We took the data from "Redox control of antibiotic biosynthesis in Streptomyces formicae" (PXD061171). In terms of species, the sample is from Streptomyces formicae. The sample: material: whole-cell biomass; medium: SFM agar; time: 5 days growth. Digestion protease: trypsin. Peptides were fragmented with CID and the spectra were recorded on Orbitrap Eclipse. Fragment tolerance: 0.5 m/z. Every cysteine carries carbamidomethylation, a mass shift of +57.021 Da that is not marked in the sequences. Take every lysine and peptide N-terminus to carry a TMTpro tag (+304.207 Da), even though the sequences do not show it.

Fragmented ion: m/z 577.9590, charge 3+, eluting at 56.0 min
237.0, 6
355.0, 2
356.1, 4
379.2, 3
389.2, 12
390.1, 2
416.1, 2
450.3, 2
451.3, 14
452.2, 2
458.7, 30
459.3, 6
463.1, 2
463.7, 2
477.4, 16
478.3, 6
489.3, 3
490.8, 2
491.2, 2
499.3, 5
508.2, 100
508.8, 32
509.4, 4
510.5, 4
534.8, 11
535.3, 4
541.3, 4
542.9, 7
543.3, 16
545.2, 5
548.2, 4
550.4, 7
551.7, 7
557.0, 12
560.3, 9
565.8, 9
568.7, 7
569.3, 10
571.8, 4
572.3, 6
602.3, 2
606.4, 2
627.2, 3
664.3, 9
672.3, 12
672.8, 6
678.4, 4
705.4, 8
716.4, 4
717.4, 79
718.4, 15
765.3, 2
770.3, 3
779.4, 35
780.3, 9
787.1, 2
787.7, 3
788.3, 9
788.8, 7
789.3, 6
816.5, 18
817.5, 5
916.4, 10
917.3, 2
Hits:
1) PSLDVHDCDLTR (near certain)
Mods: only the fixed ones | Chemical formula: C66[13C]7H119N19[15N]2O25S | Precursor mass error: -1.8 ppm | Share of listed intensity explained: 58% | Backbone bonds with an ion: 7 of 11 | From protein: Dimethylglycine oxidase (KY5_1140, A0A291Q3R3) | Organism: Streptomyces formicae
Matched peaks:
| m/z | ion |
|---|---|
| 508.2 | y8 2+ |
| 717.4 | b4 |
| 779.4 | y6 or b11 2+ |
| 458.7 | y7 2+ |
| 816.5 | b5 |
| 477.4 | b6 2+ |
| 718.4 | b4 iso1 |
| 389.2 | y3 |
| 672.3 | b9 2+ |
| 534.8 | b7 2+ |
| 916.4 | y7 |
| 664.3 | y5 |
| 565.8 | y9 2+ |
| 817.5 | b5 iso1 |
| 489.3 | b2 |
| 917.3 | y7 iso1 |
| 390.1 | y3 iso1 |